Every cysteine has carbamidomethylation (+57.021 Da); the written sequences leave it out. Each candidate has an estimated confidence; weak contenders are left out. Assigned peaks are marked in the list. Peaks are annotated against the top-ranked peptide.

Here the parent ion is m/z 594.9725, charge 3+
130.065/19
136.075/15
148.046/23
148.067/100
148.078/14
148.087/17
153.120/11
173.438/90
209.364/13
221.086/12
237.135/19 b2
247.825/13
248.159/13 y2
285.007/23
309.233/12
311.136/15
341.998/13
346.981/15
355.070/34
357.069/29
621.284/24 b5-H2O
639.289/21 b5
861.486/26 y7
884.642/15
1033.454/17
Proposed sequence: HVEWSPWNCILLTK
Reliability: 0.90
Modified residues: only the fixed ones
Formula: C83H123N21O21S
Calculated mass: 1781.8923 Da
Bonds covered: 4 of 13
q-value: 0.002
Source protein: IQ motif and ubiquitin-like domain-containing protein (Iqub, Q8CDK3)
Protein positions: 700-713
Observed mass: 1781.896 Da
Stretches of unproven order: H1-V2, E3-S5, P6-W7, N8-L12, T13-K14

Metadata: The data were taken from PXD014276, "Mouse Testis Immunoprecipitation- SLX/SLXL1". Taxon: Mus musculus. Sample conditions: material: testis lysate; treatment: SLX/SLXL1 antibody immunoprecipitation. Peptides were generated by digestion with trypsin. Fragmentation was carried out by HCD.